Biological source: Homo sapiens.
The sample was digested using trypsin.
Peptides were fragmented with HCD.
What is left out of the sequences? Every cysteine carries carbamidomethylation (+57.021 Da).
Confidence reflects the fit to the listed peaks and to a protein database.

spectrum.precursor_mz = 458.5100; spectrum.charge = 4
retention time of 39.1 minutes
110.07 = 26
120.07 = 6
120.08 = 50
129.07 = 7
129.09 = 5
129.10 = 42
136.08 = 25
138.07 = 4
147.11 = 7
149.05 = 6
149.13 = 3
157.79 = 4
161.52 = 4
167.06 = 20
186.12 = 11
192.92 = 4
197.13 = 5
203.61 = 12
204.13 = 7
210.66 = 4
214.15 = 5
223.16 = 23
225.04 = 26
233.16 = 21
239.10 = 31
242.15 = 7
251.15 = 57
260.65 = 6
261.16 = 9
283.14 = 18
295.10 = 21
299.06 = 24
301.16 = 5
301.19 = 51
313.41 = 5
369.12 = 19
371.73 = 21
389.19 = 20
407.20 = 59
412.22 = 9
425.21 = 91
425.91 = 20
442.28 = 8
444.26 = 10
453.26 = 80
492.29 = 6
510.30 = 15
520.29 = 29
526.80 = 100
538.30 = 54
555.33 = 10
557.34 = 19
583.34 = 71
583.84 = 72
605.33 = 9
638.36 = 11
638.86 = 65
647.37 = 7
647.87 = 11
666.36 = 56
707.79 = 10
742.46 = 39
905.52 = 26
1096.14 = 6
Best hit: HLSSLQLFYGKKQPGK
P(correct): 0.99
Elemental formula: C85H135N23O22 | Monoisotopic mass: 1830.0152 Da | Bonds covered: 11 of 15 | Protein match: Sodium channel modifier 1 (SCNM1, Q9BWG6) | Position in protein: 68-83 | Species: Homo sapiens
Fragment ions:
imm H: 110.07
imm F: 120.08
y1-18: 129.10
imm Y: 136.08
y1: 147.11
y2-18: 186.12
y2: 204.13
int. LQ-28: 214.15
a2: 223.16
int. LF-28: 233.16
int. LQ: 242.15
b2: 251.15
b5-18^2: 260.65
int. LF: 261.16
y3: 301.19
y7^2: 371.73
b4-18: 407.20
y4-17: 412.22
b4: 425.21
int. GKKQ: 442.28
y8^2: 453.26
b5-18: 520.29
y9^2: 526.80
b5: 538.30
y5: 557.34
y10^2: 583.34
y10^2 isotope: 583.84
a6: 638.36
y11-17^2: 638.86
y11^2: 647.37
y11^2 isotope: 647.87
b6: 666.36
y7: 742.46
y8: 905.52